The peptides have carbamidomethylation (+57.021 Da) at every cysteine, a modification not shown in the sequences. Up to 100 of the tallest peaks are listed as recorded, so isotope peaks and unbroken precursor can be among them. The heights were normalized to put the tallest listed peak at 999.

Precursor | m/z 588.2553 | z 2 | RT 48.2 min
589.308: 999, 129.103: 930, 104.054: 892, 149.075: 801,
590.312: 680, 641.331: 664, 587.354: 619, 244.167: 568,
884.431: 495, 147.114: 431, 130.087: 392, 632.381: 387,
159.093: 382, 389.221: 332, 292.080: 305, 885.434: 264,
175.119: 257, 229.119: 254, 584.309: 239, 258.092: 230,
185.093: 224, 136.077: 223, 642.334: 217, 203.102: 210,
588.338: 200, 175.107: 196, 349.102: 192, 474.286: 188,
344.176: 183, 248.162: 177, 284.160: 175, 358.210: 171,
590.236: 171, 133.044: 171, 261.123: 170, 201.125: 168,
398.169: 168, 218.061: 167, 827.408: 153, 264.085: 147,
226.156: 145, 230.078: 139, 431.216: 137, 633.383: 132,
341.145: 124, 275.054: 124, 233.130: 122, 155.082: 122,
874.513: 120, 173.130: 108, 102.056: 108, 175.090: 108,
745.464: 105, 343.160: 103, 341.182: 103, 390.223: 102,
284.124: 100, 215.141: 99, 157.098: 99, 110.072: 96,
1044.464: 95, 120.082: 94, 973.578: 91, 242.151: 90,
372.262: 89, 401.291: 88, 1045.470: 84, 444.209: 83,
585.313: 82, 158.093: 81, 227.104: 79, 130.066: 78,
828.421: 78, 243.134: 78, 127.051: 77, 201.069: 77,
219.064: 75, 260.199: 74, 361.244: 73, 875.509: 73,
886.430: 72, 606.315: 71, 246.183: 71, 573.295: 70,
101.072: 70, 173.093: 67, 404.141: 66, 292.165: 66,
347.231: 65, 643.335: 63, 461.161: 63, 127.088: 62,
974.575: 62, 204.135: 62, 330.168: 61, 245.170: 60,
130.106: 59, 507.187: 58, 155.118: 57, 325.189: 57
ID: MCGWGPENPK
Reliability: 99%
Could also be: none
Modified residues: only the fixed ones
Elemental formula: C50H74N14O15S2
Matched intensity: 42%
From protein: Dolichyl-phosphate-mannose--protein mannosyltransferase 2 (PMT2, Q5ADM9)
Protein positions: 597-606
Order not fixed by the main ion series: P6-E7
Peaks accounted for: 102.056 imm(E); 104.054 imm(M); 129.103 y1-H2O; 130.087 y1-NH3; 130.106 y1-H2O isotope; 133.044 imm(C(cam)); 147.114 y1; 159.093 imm(W); 226.156 y2-H2O; 244.167 y2; 245.170 y2 isotope; 264.085 a2; 284.124 int(GPE); 292.080 b2; 341.145 int(PEN); 341.182 y3-NH3; 349.102 b3; 358.210 y3; 398.169 int(GPEN); 404.141 int(CGW); 461.161 int(CGWG); 584.309 y5; 585.313 y5 isotope; 641.331 y6; 642.334 y6 isotope; 643.335 y6 2nd isotope; 827.408 y7; 884.431 y8; 885.434 y8 isotope; 886.430 y8 2nd isotope; 1044.464 y9; 1045.470 y9 isotope
Probably co-isolated: TTVEIPYKPK, charge 2, m/z 588.34; its peaks: 203.102 b2; 372.262 y3; 431.216 b4; 632.381 y5; 745.464 y6; 874.513 y7; 973.578 y8

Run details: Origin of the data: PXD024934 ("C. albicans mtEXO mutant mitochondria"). Source organism: Candida albicans. Conditions of this sample: material: isolated mitochondria; extract: FASP trypsin digest. Proteins were subjected to digestion with trypsin. For these measurements the instrument was LTQ Orbitrap Elite and fragmentation was done by HCD.